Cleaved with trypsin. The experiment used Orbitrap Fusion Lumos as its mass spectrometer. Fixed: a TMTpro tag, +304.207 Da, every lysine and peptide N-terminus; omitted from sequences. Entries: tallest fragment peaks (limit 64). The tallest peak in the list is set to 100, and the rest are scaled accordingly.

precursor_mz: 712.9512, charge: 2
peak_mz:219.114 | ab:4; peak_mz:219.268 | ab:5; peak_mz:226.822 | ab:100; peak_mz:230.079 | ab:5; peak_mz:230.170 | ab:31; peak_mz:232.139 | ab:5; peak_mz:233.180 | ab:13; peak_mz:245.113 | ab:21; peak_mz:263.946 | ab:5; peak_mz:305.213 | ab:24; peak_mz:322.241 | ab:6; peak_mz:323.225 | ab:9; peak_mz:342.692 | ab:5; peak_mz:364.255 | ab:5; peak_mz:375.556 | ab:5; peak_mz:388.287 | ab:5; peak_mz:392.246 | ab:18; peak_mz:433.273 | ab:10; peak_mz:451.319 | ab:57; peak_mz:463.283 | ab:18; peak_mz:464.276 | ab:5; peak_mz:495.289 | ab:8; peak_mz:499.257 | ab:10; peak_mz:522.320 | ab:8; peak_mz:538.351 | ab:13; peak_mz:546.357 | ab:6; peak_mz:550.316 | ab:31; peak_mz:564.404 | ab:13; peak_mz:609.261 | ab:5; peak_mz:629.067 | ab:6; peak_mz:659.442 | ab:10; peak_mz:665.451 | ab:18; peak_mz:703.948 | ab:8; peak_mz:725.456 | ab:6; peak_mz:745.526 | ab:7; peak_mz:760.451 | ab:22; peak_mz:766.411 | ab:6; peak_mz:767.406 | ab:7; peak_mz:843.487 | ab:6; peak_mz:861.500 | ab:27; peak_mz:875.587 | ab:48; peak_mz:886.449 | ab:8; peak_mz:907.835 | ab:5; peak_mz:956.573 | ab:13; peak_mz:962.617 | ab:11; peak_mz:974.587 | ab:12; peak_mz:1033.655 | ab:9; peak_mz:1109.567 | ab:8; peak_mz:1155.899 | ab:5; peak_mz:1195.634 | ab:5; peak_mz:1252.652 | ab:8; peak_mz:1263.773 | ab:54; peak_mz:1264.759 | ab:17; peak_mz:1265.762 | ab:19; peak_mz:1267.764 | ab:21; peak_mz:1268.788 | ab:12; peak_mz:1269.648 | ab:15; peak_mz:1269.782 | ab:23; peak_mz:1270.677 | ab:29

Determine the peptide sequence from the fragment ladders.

Neutral mass 1423.888 Da (precursor m/z 712.9512, 2+).

Take water plus a proton (19.018) as the start and read the y series from the C-terminus:
y1 451.319: +432.301 = K(+304.21)
y2 564.404: +113.085 = L/I
y3 665.451: +101.047 = T
y5 875.587: +210.136 = a gap that could be L/I + P
y6 962.617: +87.030 = S
y7 1033.655: +71.038 = A
Subtract the last y ion from the whole peptide (MH+): 391.24 = S with the terminal +304.21

b series, read from the N-terminus, starting from a proton (1.007):
b1 392.246: +391.239 = S with the terminal +304.21
b2 463.283: +71.037 = A
b3 550.316: +87.033 = S
b5 760.451: +210.135 = a gap that could be L/I + P
b6 861.500: +101.049 = T
b7 974.587: +113.087 = L/I
Gap from the last b ion to MH+ - H2O: 432.30 = K(+304.21)

From these steps alone: SAS{210.135}TLK. L = Leu or Ile.

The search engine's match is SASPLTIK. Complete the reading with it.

Gap 210.135 -> PL (210.137)
Peptide mass: 1423.890 Da (calculated).

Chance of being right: 99%
Labelled peaks: tag ion = 305.213 | a_1 = 364.255 | b_1 = 392.246 | y_1 = 451.319 | b_2 = 463.283 | a_3 = 522.320 | b_3 = 550.316 | y_2 = 564.404 | y_3 = 665.451 | parent-H2O++ = 703.948 | b_5 = 760.451 | b_6-H2O = 843.487 | b_6 = 861.500 | y_5 = 875.587 | b_7-H2O = 956.573 | y_6 = 962.617 | b_7 = 974.587 | y_7 = 1033.655